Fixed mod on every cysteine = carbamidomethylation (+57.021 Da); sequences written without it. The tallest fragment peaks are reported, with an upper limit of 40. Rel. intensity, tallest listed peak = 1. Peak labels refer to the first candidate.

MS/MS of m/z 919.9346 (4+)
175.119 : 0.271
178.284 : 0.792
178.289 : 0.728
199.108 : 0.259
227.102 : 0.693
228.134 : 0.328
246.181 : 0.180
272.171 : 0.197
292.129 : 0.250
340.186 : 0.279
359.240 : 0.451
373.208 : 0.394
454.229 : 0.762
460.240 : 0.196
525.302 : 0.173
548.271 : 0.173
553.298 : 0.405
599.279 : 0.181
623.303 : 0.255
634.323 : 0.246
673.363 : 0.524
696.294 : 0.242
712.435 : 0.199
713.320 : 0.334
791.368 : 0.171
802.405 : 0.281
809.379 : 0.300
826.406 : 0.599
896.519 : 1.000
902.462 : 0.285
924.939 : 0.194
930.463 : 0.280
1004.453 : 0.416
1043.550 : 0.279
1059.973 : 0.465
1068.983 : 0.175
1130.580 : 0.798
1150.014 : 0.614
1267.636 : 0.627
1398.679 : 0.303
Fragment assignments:
- y1 +R, 175.119
- y3 +IA, 359.240
- y6 +AQD, 673.363
- y7 +E, 802.405
- y8 +Q, 930.463
- y9 +L, 1043.550
- y10 +S, 1130.580
- y11 +H, 1267.636
- y11^2+, 634.323
- y12 +M, 1398.679
- y17^2+, 1004.453
- y19^2+ +YQ, 1150.014
- b2 +VQ, 228.134
- b6, 713.320
- b7 +I, 826.406
- y18-NH3^2+, 1059.973
- b6-NH3, 696.294
- b7-NH3, 809.379
- internal PE-CO, 199.108
- internal PE, 227.102
- internal YQ, 292.129
- internal IPE, 340.186
- internal PELN, 454.229
- internal PELNV, 553.298
Peptide matches:
- VQDQNQIPELNVYQCGTYQMHSLQEAQDIAR (0.90)
Elemental formula: C155H242N46O54S2
Precursor error: +1.3 ppm
Bond coverage: 14 of 30
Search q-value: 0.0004
Source protein: S-ribosylhomocysteine lyase (luxS, Q8X902)
Residues: 114-144
Species: Escherichia coli
Precursor neutral mass: 3675.709 Da
Residues the ladder does not order: V1-Q2, D3-Q6, P8-V12, Y13-Q14, C15-Q19, A26-D28, I29-A30

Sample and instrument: The material is from Escherichia coli. Recorded for this sample: run type: fraction series; strain: K12; material: affinity pull-down eluate from cell lysate; genotype: SPA-tagged nusG; treatment: anti-FLAG pull-down, bait NusG; extract: sulfo-SDA crosslinked tryptic peptides, peptide size exclusion fraction; fraction: SEC fraction 06. The protease here was trypsin. Spectra from Orbitrap Fusion Lumos.